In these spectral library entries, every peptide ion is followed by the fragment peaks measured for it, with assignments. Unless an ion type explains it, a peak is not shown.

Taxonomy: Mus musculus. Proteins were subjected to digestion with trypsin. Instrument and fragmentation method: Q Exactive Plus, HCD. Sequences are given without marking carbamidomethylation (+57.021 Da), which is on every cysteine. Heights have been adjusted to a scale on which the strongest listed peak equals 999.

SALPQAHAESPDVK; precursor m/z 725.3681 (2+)
<peaks>
- 101.071 | 272 imm Q;
- 110.071 | 284 imm H;
- 129.102 | 703 y1-H2O;
- 130.086 | 287 y1-NH3;
- 131.081 | 165 a2;
- 147.112 | 563 y1;
- 159.076 | 434 b2;
- 217.081 | 59 int ES;
- 226.119 | 389 int PQ;
- 228.171 | 64 y2-H2O;
- 246.181 | 554 y2;
- 297.156 | 231 int PQA;
- 380.192 | 76 b8-NH3^2;
- 434.213 | 74 int PQAH;
- 458.260 | 144 y4;
- 479.260 | 86 b5-H2O;
- 505.251 | 64 int PQAHA;
- 545.291 | 74 y5;
- 589.792 | 999 y11^2;
- 634.297 | 176 int PQAHAE;
- 646.333 | 146 y12^2;
- 674.335 | 146 y6;
- 745.369 | 204 y7;
- 882.430 | 372 y8;
- 905.447 | 139 b9;
- 953.464 | 379 y9;
- 992.482 | 66 b10;
- 1178.585 | 524 y11;
- 1204.546 | 214 b12
</peaks>
Reliability: firm

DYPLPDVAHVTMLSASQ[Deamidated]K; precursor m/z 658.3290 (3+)
<peaks>
- 136.076 | 232 imm Y;
- 147.113 | 94 y1;
- 251.102 | 999 a2;
- 258.145 | 59 y2-H2O;
- 279.096 | 103 b2;
- 308.171 | 69 int VAH;
- 312.155 | 202 int PDV;
- 363.185 | 99 y3;
- 376.150 | 57 b3;
- 383.192 | 139 y7^2;
- 520.252 | 220 int PDVAH;
- 551.780 | 114 y10^2;
- 619.317 | 146 int PDVAHV;
- 634.338 | 86 y6;
- 636.838 | 95 y12^2;
- 694.355 | 72 y13^2;
- 733.864 | 74 y14-H2O^2;
- 742.874 | 839 y14^2;
- 765.382 | 65 y7;
- 799.417 | 96 y15^2;
- 847.944 | 67 y16^2;
- 866.429 | 360 y8;
- 965.496 | 267 y9;
- 1102.557 | 248 y10;
- 1173.593 | 125 y11;
- 1484.740 | 84 y14
</peaks>
Reliability: firm

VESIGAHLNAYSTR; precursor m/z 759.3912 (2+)
<peaks>
- 110.071 | 445 imm H;
- 136.075 | 999 imm Y;
- 175.118 | 542 y1;
- 186.087 | 125 int NA;
- 201.123 | 390 a2;
- 217.082 | 136 int ES;
- 229.118 | 458 b2;
- 298.140 | 293 b3-H2O;
- 316.151 | 327 b3;
- 481.242 | 370 y8^2;
- 516.763 | 119 y9^2;
- 526.260 | 136 y4;
- 545.280 | 229 y10^2;
- 597.294 | 155 y5;
- 601.812 | 178 y11^2;
- 645.332 | 395 y12^2;
- 709.850 | 174 y13^2;
- 711.342 | 517 y6;
- 750.378 | 226 precursor-H2O^2;
- 750.863 | 163 precursor-NH3^2;
- 824.424 | 529 y7;
- 961.482 | 520 y8;
- 1032.511 | 169 y9;
- 1089.543 | 845 y10;
- 1202.607 | 129 y11;
- 1289.661 | 254 y12
</peaks>
Reliability: firm